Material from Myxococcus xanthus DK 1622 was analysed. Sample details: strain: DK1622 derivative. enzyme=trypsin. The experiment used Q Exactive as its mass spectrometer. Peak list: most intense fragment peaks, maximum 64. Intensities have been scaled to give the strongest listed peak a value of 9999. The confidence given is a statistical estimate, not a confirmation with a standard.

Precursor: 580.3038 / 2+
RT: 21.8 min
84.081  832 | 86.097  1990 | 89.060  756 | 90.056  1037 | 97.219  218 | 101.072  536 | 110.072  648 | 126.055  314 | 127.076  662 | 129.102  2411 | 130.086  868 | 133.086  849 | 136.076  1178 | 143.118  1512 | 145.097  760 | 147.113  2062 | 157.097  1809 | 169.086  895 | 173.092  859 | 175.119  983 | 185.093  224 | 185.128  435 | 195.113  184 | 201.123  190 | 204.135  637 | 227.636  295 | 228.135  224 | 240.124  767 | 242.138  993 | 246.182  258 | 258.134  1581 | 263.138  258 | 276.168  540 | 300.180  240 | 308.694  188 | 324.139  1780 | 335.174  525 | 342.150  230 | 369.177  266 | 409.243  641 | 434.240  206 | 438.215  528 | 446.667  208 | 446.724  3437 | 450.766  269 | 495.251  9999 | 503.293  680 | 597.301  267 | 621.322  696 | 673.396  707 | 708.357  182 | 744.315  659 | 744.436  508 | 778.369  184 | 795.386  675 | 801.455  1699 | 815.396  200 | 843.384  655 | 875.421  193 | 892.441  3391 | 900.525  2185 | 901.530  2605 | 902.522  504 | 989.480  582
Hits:
- GLPPSSPDYVK (prob. 99%)
Chemical formula: C53H82N12O17; Calculated mass: 1158.5921 Da; Matched intensity: 55%; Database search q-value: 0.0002; Precursor neutral mass: 1158.593 Da; Order not shown by the fragments: G1-L2, P7-D8
Ion assignments: {"147.11": "y1", "246.18": "y2", "409.24": "y3", "621.32": "y5", "708.36": "y6", "795.39": "y7", "892.44": "y8", "446.72": "y8^2", "989.48": "y9", "495.25": "y9^2", "129.10": "y1-H2O", "130.09": "y1-NH3", "778.37": "y7-NH3", "875.42": "y8-NH3", "438.22": "y8-NH3^2", "434.24": "b5-H2O", "143.12": "a2", "157.10": "int PS-CO", "185.09": "int PS", "195.11": "int PP", "263.14": "int YV", "369.18": "int PPSS", "84.08": "imm. K-NH3", "86.10": "imm. L/I", "136.08": "imm. Y"}